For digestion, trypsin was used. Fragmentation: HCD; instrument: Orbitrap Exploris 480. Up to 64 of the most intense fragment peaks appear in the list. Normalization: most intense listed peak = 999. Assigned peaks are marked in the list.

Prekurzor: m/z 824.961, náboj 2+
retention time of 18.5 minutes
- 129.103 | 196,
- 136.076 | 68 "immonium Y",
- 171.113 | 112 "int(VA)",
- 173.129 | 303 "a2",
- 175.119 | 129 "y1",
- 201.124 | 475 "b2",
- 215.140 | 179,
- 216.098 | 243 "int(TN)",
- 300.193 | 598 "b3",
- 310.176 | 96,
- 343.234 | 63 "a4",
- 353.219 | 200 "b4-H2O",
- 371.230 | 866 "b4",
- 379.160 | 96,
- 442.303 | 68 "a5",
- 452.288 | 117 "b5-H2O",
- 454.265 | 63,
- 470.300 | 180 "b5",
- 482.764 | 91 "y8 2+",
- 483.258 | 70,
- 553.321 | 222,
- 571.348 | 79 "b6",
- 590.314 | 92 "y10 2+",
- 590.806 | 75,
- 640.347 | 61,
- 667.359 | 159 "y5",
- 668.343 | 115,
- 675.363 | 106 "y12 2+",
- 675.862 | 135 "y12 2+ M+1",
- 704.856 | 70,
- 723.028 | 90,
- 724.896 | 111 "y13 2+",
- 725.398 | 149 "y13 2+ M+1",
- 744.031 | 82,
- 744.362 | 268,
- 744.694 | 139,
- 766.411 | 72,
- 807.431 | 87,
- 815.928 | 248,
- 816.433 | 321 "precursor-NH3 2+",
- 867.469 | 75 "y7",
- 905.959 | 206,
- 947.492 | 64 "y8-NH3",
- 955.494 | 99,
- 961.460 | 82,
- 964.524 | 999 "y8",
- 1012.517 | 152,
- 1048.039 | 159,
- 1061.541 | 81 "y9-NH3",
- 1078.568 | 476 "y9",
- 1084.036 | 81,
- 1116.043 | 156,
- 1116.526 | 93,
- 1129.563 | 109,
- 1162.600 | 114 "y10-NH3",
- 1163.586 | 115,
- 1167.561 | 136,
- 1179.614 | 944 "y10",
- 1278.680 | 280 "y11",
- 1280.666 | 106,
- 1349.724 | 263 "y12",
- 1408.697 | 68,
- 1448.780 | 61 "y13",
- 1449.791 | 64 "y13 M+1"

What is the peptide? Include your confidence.
SIVAVTNPTVNSYKR [confident]

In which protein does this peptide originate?
Glutamine synthetase (glnA, O59648, Methanococcus maripaludis), residues 287 to 301.

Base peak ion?
m/z 964.524 is assigned as y8, that is, the last 8 residues (PTVNSYKR), charge 1+.

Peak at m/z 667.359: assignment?
You are looking at y5 at m/z 667.359, which corresponds to the last 5 residues (NSYKR), charge 1+.

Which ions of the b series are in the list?
b2, b3, b4, b5 and b6.